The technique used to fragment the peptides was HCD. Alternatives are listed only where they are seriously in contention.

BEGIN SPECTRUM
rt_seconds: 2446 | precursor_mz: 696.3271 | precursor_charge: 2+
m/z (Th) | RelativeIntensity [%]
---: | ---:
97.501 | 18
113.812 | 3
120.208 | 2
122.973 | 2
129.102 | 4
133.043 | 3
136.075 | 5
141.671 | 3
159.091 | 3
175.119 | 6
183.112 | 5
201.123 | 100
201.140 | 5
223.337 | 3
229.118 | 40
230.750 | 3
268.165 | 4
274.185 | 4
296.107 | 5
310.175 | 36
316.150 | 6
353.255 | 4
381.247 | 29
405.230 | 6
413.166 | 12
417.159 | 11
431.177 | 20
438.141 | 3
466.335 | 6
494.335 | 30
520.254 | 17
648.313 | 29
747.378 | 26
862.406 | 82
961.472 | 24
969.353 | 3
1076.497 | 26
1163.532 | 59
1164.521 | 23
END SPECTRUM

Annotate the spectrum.
175.119  y1
201.123  a2
229.118  b2
274.185  y2
316.150  b3
405.230  y3
413.166  b4-H2O
417.159  int SDVD
431.177  b4
520.254  y4
648.313  y5
747.378  y6
862.406  y7
961.472  y8
1076.497  y9
1163.532  y10

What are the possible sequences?
DLSDVDVQDMVR
Confidence: confident

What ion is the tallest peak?
m/z 201.123 is a2: the first 2 residues (DL), charge 1+, minus CO.